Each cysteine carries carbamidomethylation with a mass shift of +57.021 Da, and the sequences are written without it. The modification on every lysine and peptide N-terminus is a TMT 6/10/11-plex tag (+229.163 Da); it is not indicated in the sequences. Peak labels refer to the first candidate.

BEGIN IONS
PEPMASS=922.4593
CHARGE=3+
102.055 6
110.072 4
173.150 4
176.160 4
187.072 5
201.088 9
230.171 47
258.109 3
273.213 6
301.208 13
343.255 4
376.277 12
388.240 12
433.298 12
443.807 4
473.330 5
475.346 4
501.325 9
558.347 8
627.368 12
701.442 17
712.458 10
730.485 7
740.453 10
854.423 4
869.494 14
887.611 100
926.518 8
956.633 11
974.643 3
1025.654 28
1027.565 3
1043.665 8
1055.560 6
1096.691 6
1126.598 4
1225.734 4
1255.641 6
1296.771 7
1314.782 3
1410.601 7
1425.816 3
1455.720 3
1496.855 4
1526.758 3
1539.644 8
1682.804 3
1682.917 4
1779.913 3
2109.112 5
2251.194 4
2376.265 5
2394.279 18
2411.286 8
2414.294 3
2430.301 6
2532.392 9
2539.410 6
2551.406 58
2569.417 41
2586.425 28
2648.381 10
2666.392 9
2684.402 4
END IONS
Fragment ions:
- 887.611: y(4)
- 230.171: tag ion
- 869.494: b(7)-H3PO4
- 301.208: b(1)
- 376.277: y(1)
- 433.298: y(2)
- 388.240: b(2)
- 627.368: b(5)-H3PO4
- 956.633: y(5)-H3PO4
- 740.453: b(6)-H3PO4
- 501.325: b(3)
- 926.518: b(8)-H3PO4
- 1043.665: y(6)-H3PO4
- 558.347: b(4)
- 102.055: E immonium
- 1055.560: b(9)-H3PO4
- 273.213: a(1)
- 1255.641: b(11)-H3PO4
- 473.330: a(3)
- 1126.598: b(10)-H3PO4
- 258.109: int GEA
- 1455.720: b(13)-H3PO4
- 1526.758: b(14)-H3PO4
- 1314.782: y(9)-H3PO4
Sequence: ASLGS[Phospho]LEGEAEAEASS[Phospho]PKGK
Certainty: 0.65
Lower-ranked matches: ASLGS[Phospho]LEGEAEAEAS[Phospho]SPKGK (0.30)
Species: Homo sapiens | Measured neutral mass: 2764.356 Da

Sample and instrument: The sample originates from Homo sapiens. Sample details: strain: iPSC line with NKX2-1 GFP and SFTPC tdTomato reporters; material: iPSC-derived alveolar epithelial type 2 cells; genotype: doxycycline-inducible KRAS G12D in AAVS1; extract: phosphopeptide enrichment; tmt mix: doxycycline vs vehicle. The proteins were cleaved with trypsin. Analysis was carried out on Q Exactive HF-X. Note that fragments of known charge are reported as if singly charged.